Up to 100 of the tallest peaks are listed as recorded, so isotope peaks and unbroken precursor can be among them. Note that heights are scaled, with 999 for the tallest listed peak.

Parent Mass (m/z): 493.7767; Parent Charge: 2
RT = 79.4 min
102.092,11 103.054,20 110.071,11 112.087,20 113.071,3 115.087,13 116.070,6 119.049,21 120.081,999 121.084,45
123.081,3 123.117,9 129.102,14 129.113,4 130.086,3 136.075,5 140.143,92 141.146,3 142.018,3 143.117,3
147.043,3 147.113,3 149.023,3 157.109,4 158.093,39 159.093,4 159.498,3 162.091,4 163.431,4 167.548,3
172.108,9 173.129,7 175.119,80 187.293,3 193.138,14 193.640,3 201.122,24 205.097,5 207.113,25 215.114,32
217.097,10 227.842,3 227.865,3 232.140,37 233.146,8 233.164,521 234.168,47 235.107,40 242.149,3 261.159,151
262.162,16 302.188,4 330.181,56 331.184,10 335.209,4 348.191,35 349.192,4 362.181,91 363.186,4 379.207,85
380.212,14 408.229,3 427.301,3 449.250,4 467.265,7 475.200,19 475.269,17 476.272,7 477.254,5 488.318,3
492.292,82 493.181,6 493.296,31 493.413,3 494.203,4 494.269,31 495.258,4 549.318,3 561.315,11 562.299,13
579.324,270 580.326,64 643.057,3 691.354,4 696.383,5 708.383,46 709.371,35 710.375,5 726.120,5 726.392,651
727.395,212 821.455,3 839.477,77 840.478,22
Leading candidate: FLFSLFGR [0.99]
Monoisotopic mass: 985.5385 Da
Precursor error: +0.3 ppm
Explained intensity: 88%
Backbone bonds with an ion: 6 of 7
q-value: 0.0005
From protein: Aminoacyl tRNA synthase complex-interacting multifunctional protein 2 (AIMP2, A0A8D1QVJ3)
Protein positions: 215-222
Protein's organism: Sus scrofa
Measured neutral mass: 985.539 Da
Residues whose order the peaks leave open: S4-L5
Assignments:
- 112.087: imm. R-NH3
- 120.081: imm. F
- 121.084: imm. F M+1
- 129.113: imm. R
- 157.109: y1-H2O
- 158.093: y1-NH3
- 173.129: int(SL-CO)
- 175.119: y1
- 201.122: int(SL)
- 205.097: int(FG)
- 207.113: int(FS-CO)
- 215.114: y2-NH3
- 217.097: int(FS-H2O)
- 232.140: y2
- 233.146: y2 M+1
- 233.164: a2
- 234.168: a2 M+1
- 235.107: int(FS)
- 261.159: b2
- 262.162: b2 M+1
- 330.181: int(LFS-H2O)
- 331.184: int(LFS-H2O) M+1
- 348.191: int(LFS)
- 349.192: int(LFS) M+1
- 362.181: y3-NH3
- 363.186: y3-NH3 M+1
- 379.207: y3
- 380.212: y3 M+1
- 408.229: b3
- 475.269: y4-NH3
- 476.272: y4-NH3 M+1
- 495.258: int(FSLF)
- 561.315: y5-H2O
- 562.299: y5-NH3
- 579.324: y5
- 580.326: y5 M+1
- 708.383: y6-H2O
- 709.371: y6-NH3
- 710.375: y6-NH3 M+1
- 726.392: y6
- 727.395: y6 M+1
- 839.477: y7
- 840.478: y7 M+1

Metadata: organism=Sus scrofa domesticus. The sample: strain: primary endometrial cells; material: extracellular vesicles from cell culture medium; medium: DMEM without fetal bovine serum. Protein digestion was performed with trypsin. Data were collected on Q Exactive.